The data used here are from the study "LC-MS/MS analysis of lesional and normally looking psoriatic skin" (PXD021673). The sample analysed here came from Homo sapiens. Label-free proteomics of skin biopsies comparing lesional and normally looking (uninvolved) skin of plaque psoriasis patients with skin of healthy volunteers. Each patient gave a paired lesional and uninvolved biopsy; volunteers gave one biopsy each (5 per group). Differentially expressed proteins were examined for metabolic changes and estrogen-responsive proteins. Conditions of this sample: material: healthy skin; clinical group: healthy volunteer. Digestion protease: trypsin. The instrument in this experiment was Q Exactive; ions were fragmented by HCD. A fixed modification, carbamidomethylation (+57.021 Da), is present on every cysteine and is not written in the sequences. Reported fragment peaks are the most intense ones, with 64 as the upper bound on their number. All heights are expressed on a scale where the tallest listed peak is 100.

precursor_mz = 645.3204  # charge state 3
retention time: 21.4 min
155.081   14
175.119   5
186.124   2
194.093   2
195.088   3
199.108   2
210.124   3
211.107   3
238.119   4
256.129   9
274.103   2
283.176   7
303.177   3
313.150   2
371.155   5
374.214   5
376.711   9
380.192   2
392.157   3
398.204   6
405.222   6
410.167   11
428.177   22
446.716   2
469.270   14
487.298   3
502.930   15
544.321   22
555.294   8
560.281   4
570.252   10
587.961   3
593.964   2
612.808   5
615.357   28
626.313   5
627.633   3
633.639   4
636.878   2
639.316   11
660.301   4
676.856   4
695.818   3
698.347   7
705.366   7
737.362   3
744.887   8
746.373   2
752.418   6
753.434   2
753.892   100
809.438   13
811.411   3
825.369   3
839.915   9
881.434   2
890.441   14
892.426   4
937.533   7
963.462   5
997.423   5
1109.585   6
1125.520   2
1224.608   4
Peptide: GPTGDPGKN[Deamidated]GDKGHAGLAGAR
Estimated confidence: near certain, 99%
Also possible: none found
Elemental formula: C79H128N28O29 | Calculated monoisotopic mass: 1932.9402 Da | Precursor mass error: -0.4 ppm | Explained intensity: 87% | Backbone bonds with an ion: 18 of 20 | Protein: Collagen alpha-2(I) chain (COL1A2, P08123) | Protein positions: 499-519 | Order not shown by the fragments: G10-D11, G19-A20
Fragment assignments: 175.119 (y1); 303.177 (y3); 374.214 (y4); 487.298 (y5); 544.321 (y6); 615.357 (y7); 752.418 (y8); 376.711 (y8++); 809.438 (y9); 405.222 (y9++); 937.533 (y10); 469.270 (y10++); 1109.585 (y12); 555.294 (y12++); 1224.608 (y13); 612.808 (y13++); 676.856 (y14++); 705.366 (y15++); 753.892 (y16++); 811.411 (y17++); 839.915 (y18++); 560.281 (y18+++); 890.441 (y19++); 593.964 (y19+++); 626.313 (y20+++); 155.081 (b2); 256.129 (b3); 313.150 (b4); 428.177 (b5); 825.369 (b9); 997.423 (b11); 1125.520 (b12); 660.301 (b14++); 695.818 (b15++); 744.887 (y16-H2O++); 881.434 (y19-H2O++); 238.119 (b3-H2O); 410.167 (b5-H2O); 639.316 (p-H2O+++); 186.124 (internal GK); 195.088 (internal GH); 199.108 (internal PT); 274.103 (internal TGD); 283.176 (internal PGK); 371.155 (internal PTGD); 398.204 (internal DPGK); 570.252 (internal PGKN[Deamidated]GD)